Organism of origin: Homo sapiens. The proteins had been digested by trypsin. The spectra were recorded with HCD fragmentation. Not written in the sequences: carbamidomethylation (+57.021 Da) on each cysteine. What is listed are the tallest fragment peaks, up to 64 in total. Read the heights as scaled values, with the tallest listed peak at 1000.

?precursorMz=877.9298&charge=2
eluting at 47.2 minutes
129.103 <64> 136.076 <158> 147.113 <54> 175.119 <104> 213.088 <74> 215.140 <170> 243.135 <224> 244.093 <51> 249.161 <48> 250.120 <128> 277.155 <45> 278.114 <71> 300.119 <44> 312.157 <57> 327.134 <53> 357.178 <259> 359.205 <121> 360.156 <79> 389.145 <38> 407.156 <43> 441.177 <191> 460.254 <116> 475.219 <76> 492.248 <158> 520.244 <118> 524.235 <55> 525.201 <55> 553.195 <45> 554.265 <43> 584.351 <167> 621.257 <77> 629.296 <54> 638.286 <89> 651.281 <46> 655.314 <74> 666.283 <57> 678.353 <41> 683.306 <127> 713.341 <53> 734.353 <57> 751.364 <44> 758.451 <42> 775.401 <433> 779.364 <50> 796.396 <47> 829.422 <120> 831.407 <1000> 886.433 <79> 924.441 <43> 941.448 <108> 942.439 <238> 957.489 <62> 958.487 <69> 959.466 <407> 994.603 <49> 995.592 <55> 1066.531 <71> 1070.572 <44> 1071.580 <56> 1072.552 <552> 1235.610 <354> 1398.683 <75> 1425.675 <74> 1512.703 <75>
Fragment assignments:
y_1+: 175.119
y_3+: 359.205
y_4+: 460.254
y_8+: 959.466
y_9+: 1072.552
y_10+: 1235.610
y_11+: 1398.683
b_2+: 243.135
b_3+: 357.178
b_4+: 520.244
b_5+: 683.306
b_6+: 796.396
y_8-H2O+: 941.448
y_8-NH3+: 942.439
b_5-NH3+: 666.283
b_6-NH3+: 779.364
a_2+: 215.140
a_4+: 492.248
a_5+: 655.314
internal EN: 244.093
internal YI-CO: 249.161
internal NY-CO: 250.120
internal YI: 277.155
internal NY: 278.114
internal YY: 327.134
internal ENY-H2O: 389.145
internal ENY: 407.156
internal NYY: 441.177
internal NYYI: 554.265
imm. Y: 136.076
Proposed sequence: LENYYIQ[Deamidated]PICTPSR
Conf.: very strong, 99%
Alternative assignments: nothing close
PTMs: deamidation on Q7
Precursor error: +6.0 ppm
Explained intensity: 55%
Backbone bonds with an ion: 8 of 13
Protein match: Arylsulfatase I (ARSI, Q5FYB1)
Observed mass: 1753.845 Da
Order not fixed by the main ion series: L1-E2, Q7-C10, P12-S13